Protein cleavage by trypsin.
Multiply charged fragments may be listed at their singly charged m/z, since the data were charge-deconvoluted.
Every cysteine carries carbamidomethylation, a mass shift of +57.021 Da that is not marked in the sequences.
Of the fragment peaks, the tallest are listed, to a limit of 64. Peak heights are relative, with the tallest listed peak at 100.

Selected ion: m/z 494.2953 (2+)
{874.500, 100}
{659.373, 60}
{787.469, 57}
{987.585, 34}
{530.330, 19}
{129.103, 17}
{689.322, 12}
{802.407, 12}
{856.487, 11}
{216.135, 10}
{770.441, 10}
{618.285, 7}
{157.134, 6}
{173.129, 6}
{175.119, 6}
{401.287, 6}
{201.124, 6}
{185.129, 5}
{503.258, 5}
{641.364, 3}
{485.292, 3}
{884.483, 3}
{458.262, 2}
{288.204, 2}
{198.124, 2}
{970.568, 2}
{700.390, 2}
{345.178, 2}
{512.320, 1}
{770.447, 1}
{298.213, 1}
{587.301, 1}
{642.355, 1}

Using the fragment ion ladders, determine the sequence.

The precursor at m/z 494.2953, charge 2+, has a neutral mass of 986.576 Da.

Beginning at water plus a proton (19.018), read the y ions from the C-terminus:
y1 175.119: +156.101 = R
y2 288.204: +113.085 = L/I
y3 401.287: +113.083 = L/I
y4 530.330: +129.043 = E
y5 659.373: +129.043 = E
y6 787.469: +128.096 = K
y7 874.500: +87.031 = S
From the final y ion to the whole peptide (MH+): 113.08 = L/I

Start at 1.007 (a proton) and follow the b series from the N-terminus:
b2 201.124: +200.117 = a gap consistent with L/I + S, or T + V
b4 458.262: +257.138 = a gap consistent with E + K, or R + T
b5 587.301: +129.039 = E
b6 700.390: +113.089 = L/I
From: last b ion; to: whole peptide (MH+ - H2O); difference: 269.18 = a gap consistent with L/I + R

With a calculated mass of 986.576 Da, ISKEELLR is the matched peptide. Caveat: nothing in these steps tells L from I.

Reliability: 99%
Explained peaks:
mz,ion
175.119,y(1) +R
288.204,y(2) +L
401.287,y(3) +L
530.330,y(4) +E
659.373,y(5) +E
787.469,y(6) +K
874.500,y(7) +S
201.124,b(2) +IS
458.262,b(4) +KE
587.301,b(5) +E
700.390,b(6) +L
512.320,y(4)-18
641.364,y(5)-18
770.441,y(6)-17
856.487,y(7)-18
173.129,a(2)
485.292,prec-18^2+
987.585,prec
198.124,int. SK-18
216.135,int. SK
345.178,int. SKE